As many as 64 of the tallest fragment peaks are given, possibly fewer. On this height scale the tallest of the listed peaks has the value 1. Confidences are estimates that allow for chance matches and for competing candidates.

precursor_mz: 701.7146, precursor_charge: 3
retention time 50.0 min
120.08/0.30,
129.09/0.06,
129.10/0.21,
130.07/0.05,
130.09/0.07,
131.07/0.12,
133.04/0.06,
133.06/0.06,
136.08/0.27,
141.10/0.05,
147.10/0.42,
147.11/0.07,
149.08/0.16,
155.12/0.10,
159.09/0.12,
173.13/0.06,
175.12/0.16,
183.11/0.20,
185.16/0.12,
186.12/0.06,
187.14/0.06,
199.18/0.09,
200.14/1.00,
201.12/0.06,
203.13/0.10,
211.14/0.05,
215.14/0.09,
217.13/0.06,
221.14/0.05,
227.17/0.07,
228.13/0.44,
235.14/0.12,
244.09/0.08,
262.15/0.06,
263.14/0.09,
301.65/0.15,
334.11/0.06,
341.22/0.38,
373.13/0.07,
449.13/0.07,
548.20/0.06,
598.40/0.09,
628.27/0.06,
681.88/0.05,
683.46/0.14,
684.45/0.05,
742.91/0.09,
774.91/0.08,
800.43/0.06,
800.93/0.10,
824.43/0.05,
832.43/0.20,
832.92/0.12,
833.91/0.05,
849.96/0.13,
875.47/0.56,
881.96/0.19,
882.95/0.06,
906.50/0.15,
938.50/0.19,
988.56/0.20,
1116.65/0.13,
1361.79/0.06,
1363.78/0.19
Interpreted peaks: 200.14 a2+, 875.47 y7+, 228.13 b2+, 341.22 b3+, 120.08 immonium F, 988.56 y8+, 832.43 y14++, 881.96 y15++, 938.50 y16++, 175.12 y1+, 906.50 y16-CH4SO++, 1116.65 y9+, 800.93 b14++, 742.91 y13-CH4SO++, 774.91 y13++, 449.13 int(DGEM[+15.9949]), 262.15 y2+, 800.43 y14-CH4SO++, 334.11 int(GEM[+15.9949]), 681.88 y11++, 211.14 int(LP)
Best hit: NLLVDGEM[+15.9949]VKLPFQLQSR [99%]
PTMs: oxidation on M8; Formula: C93H155N25O28S; Calculated monoisotopic mass: 2102.1194 Da; Precursor error: +1.2 ppm; Protein's organism: Mus musculus; Precursor neutral mass: 2102.122 Da; Stretches of unproven order: N1-L2, G6-E7, M8-V9, P12-Q14, L15-Q16

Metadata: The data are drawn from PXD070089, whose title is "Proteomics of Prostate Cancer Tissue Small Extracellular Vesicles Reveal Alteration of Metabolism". Taxonomy: Mus musculus. The digestion used trypsin. MS instrument: Q Exactive HF | fragmentation: HCD.